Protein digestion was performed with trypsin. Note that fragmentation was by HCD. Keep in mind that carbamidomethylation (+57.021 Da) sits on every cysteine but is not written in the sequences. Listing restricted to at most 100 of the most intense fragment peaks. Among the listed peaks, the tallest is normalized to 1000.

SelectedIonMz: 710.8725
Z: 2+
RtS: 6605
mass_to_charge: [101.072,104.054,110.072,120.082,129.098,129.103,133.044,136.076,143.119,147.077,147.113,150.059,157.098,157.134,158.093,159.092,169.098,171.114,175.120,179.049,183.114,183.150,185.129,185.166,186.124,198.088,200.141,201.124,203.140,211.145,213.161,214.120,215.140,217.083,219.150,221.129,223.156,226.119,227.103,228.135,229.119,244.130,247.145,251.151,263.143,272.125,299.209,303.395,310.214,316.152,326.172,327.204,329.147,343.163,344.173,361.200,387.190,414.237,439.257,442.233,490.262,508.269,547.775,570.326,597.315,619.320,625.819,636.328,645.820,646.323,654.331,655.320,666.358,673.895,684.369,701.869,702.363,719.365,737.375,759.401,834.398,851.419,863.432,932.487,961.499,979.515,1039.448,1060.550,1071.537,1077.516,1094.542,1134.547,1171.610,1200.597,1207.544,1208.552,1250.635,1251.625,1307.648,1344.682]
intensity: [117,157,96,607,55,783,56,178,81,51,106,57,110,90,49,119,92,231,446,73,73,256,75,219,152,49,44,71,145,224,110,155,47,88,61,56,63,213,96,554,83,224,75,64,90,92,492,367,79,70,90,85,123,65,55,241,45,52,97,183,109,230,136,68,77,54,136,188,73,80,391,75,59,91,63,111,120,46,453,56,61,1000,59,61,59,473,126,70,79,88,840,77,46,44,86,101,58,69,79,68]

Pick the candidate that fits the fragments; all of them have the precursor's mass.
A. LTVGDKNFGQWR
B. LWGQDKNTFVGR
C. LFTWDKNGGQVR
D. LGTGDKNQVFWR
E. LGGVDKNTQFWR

Answer: E

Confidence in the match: 99%
Identified fragments: 175.12 y1 | 361.20 y2 | 508.27 y3 | 636.33 y4 | 737.38 y5 | 851.42 y6 | 979.52 y7 | 490.26 y7²⁺ | 1094.54 y8 | 547.78 y8²⁺ | 597.32 y9²⁺ | 1250.64 y10 | 625.82 y10²⁺ | 1307.65 y11 | 654.33 y11²⁺ | 171.11 b2 | 228.14 b3 | 327.20 b4 | 442.23 b5 | 570.33 b6 | 684.37 b7 | 1060.55 b10 | 158.09 y1-NH3 | 344.17 y2-NH3 | 719.37 y5-H2O | 834.40 y6-NH3 | 961.50 y7-H2O | 1077.52 y8-NH3 | 645.82 y11-NH3²⁺ | 666.36 b7-H2O | 143.12 a2 | 200.14 a3 | 299.21 a4 | 414.24 a5 | 701.87 p-H2O²⁺ | 702.36 p-NH3²⁺ | 129.10 GV-CO internal | 157.10 GV internal | 214.12 GGV internal | 244.13 DK internal | 272.13 GVD internal | 329.15 GGVD internal | 101.07 imm. Q | 120.08 imm. F | 159.09 imm. W | 646.32 y11-NH3²⁺+i